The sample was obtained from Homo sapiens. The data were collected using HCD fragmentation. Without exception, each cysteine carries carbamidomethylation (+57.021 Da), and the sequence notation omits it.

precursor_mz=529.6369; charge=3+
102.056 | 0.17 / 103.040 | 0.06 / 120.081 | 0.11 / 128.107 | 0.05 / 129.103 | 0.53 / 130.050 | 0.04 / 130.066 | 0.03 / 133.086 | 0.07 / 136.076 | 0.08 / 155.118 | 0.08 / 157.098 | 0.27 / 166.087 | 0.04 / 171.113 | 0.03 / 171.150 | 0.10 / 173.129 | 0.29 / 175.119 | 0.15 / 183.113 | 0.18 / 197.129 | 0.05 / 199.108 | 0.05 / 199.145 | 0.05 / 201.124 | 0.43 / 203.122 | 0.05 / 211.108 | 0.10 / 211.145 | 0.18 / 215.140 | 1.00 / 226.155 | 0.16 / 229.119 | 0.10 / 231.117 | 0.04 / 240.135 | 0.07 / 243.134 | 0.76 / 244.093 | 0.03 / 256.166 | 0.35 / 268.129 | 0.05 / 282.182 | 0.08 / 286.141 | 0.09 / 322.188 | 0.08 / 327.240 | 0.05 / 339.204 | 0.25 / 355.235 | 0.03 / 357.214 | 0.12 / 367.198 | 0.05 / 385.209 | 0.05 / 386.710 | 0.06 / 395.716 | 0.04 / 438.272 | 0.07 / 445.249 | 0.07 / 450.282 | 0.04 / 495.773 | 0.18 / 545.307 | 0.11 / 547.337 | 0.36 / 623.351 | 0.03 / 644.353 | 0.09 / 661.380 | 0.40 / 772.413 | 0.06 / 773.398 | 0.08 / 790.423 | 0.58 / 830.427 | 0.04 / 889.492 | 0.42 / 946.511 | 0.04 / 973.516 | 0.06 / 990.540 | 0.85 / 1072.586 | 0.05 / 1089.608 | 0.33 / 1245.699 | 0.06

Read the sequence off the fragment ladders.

Precursor at m/z 529.6369 and 3+, hence neutral mass 1585.889 Da.

y series from the C-terminal end, starting value H2O + H+ (19.018):
y1 175.119: +156.101 = R
y2 322.188: +147.069 = F
y3 450.282: +128.094 = K
y4 547.337: +97.055 = P
y5 661.380: +114.043 = N
y6 790.423: +129.043 = E
y7 889.492: +99.069 = V
y8 990.540: +101.048 = T
y9 1089.608: +99.068 = V
y ion 1245.699: +156.091 = possibly R, or G + V (order not shown)
The gap from the last y ion to the whole peptide (MH+) is 341.20, which corresponds to an unassigned stretch

Sequence with mass gaps: (341.20 Da)(156.091 Da)VTVENPKFR.

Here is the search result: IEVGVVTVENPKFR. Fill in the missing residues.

IEV weighs 341.195, for the gap of 341.20.
GV weighs 156.090, for the gap of 156.091.
Its calculated mass is 1585.883 Da, and the precursor gives 1585.889.

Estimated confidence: near certain, 99%
Explained peaks: 102.06: imm(E); 120.08: imm(F); 129.10: VG-28 internal; 157.10: VG internal; 171.15: VV-28 internal; 173.13: VT-28 internal; 175.12: y_1; 183.11: VT-18 internal; 199.15: VV internal; 201.12: VT internal; 211.11: EV-18 internal; 215.14: a_2; 226.16: PK internal; 229.12: EV internal; 243.13: b_2; 244.09: EN internal; 256.17: VGV internal; 268.13: EVG-18 internal; 286.14: EVG internal; 322.19: y_2; 355.24: VGVV internal; 357.21: GVVT internal; 385.21: EVGV internal; 386.71: y_6-18(2+); 395.72: y_6(2+); 445.25: y_7(2+); 450.28: y_3; 495.77: y_8(2+); 545.31: y_9(2+); 547.34: y_4; 623.35: y_11(2+); 644.35: y_5-17; 661.38: y_5; 772.41: y_6-18; 773.40: y_6-17; 790.42: y_6; 889.49: y_7; 973.52: y_8-17; 990.54: y_8; 1072.59: y_9-17; 1089.61: y_9; 1245.70: y_11